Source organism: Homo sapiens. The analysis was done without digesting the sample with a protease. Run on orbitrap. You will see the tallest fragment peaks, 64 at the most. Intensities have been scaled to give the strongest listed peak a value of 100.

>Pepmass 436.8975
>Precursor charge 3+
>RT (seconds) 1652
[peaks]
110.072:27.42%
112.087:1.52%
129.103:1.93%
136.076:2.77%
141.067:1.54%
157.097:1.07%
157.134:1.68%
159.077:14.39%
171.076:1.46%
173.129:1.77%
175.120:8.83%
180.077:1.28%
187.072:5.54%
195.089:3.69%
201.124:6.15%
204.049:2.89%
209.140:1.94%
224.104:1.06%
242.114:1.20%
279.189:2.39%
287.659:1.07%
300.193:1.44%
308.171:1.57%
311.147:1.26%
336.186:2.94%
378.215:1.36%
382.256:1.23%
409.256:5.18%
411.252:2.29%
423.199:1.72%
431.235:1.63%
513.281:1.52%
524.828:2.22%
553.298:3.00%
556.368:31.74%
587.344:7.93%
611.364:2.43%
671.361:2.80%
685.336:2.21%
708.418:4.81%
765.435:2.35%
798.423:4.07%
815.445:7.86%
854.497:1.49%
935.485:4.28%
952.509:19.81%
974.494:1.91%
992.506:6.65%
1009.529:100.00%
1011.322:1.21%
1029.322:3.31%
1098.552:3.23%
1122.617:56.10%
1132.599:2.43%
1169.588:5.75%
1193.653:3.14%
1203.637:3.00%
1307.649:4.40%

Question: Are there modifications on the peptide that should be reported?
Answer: No, there is none to report.

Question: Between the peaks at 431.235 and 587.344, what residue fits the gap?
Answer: Measured gap 156.109 versus residue mass 156.101: a match to arginine (R).

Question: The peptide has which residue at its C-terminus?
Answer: The residue is arginine (R).

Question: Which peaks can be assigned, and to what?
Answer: 175.120 = y1 +R; 431.235 = y3 +QQ; 587.344 = y4 +R; 815.445 = y6 +LD; 952.509 = y7 +H; 1009.529 = y8 +G; 1122.617 = y9 +I; 1193.653 = y10 +A; 187.072 = b2 +DA; 685.336 = y5-NH3; 798.423 = y6-NH3; 935.485 = y7-NH3; 992.506 = y8-NH3; 553.298 = y9-NH3^2; 159.077 = a2; 195.089 = int(GH); 308.171 = int(IGH); 423.199 = int(GHLD); 513.281 = int(LDRQ); 110.072 = immonium H; 112.087 = immonium R-NH3

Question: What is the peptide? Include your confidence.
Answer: DAIGHLDRQQR
ID confidence: almost certain

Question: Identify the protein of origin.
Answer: Interleukin enhancer-binding factor 3 (ILF3, Q12906), residues 301 to 311.

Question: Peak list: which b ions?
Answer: b2.